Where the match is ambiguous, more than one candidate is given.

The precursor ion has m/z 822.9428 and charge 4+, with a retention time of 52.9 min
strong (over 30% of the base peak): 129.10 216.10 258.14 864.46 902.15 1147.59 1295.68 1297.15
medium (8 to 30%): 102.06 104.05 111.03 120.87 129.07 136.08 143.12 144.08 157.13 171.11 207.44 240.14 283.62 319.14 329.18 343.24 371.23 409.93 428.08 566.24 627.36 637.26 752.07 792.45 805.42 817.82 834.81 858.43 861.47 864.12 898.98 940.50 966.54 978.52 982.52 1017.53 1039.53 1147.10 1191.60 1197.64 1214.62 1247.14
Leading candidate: TNISGILPTVSEILENVQKNGDNALKEYTK
Posterior probability: 60%
Not ruled out: none close
What each peak is: 966.54 y8, 861.47 y15++, 982.52 y17++, 1147.10 y20++, 1247.14 y22++, 1295.68 y23++, 864.12 y23+++, 216.10 b2, 329.18 b3, 129.10 y1-H2O, 240.14 internal-ISG-H2O, 258.14 internal-ISG, 371.23 internal-LKE, 102.06 imm E, 136.08 imm Y, 864.46 y23+++ isotope, 1147.59 y20++ isotope

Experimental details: Organisms in this study: Nitratidesulfovibrio vulgaris str. Hildenborough and Methanococcus maripaludis S2. Sample conditions: treatment: monoculture; material: whole cells; medium: CCMA medium, anaerobic, 37 °C; time: stationary phase. The enzyme used for digestion was trypsin. MS2 spectra: HCD, acquired on Orbitrap Exploris 480.